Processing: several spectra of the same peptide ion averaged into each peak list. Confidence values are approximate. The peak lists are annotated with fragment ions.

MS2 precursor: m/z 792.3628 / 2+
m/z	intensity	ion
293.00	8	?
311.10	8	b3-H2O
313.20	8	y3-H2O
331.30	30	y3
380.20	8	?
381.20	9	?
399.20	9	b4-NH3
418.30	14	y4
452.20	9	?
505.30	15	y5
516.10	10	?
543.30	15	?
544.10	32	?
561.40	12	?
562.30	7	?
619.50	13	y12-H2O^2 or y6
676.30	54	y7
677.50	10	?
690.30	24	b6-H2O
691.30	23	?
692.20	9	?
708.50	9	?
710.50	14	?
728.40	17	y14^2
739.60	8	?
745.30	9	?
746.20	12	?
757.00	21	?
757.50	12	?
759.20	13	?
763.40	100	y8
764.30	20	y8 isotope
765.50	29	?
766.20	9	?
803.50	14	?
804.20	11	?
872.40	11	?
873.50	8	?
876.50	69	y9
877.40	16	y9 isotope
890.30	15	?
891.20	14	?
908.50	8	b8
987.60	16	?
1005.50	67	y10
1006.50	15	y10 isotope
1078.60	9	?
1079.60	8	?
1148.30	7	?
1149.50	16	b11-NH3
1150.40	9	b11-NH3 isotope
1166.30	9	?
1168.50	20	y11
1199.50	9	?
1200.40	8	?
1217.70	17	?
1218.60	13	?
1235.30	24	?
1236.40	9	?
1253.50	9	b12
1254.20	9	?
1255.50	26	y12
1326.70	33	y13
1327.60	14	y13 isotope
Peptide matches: {"QEASYELSGNSSPSK": "99%"}
Mods: none; Formula: C65H102N18O28; Monoisotopic mass: 1582.7111 Da; Share of listed intensity explained: 55%; Taxon: Schizosaccharomyces pombe

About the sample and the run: Origin (species): Schizosaccharomyces pombe. Which fragmentation method? CID. Expect fragment mass errors of up to 0.5 m/z.